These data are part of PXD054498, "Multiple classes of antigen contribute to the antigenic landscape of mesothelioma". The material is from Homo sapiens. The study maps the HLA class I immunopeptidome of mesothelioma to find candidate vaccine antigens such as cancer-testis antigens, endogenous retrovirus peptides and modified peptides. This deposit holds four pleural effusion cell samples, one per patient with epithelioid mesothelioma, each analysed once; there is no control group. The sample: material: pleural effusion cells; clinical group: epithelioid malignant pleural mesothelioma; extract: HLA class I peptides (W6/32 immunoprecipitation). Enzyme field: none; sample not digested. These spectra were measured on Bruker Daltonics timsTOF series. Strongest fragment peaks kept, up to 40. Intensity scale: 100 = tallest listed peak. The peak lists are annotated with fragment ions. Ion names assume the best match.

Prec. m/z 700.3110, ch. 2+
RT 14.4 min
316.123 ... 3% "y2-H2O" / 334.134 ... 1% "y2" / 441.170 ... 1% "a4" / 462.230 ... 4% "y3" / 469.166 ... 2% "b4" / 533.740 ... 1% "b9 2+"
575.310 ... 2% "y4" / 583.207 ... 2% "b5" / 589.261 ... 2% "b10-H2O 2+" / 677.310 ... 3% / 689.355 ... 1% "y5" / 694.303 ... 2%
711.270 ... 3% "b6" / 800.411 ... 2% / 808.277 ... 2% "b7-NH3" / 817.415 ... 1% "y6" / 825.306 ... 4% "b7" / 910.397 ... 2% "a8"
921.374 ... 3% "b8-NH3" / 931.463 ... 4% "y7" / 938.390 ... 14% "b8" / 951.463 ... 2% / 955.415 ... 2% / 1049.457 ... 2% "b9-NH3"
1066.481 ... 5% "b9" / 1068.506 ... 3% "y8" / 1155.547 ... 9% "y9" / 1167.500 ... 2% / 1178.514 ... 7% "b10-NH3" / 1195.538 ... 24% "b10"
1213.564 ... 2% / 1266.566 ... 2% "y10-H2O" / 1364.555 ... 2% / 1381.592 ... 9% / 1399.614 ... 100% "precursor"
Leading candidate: DESHNQNLKEW, probability 0.99
Explained intensity: 89% | Bonds covered: 9 of 10 | Protein match: Serine/threonine-protein kinase 10 (STK10, O94804) | Protein positions: 903-913 | Organism: Homo sapiens | Observed mass: 1398.607 Da | Order taken from the database: D1-E2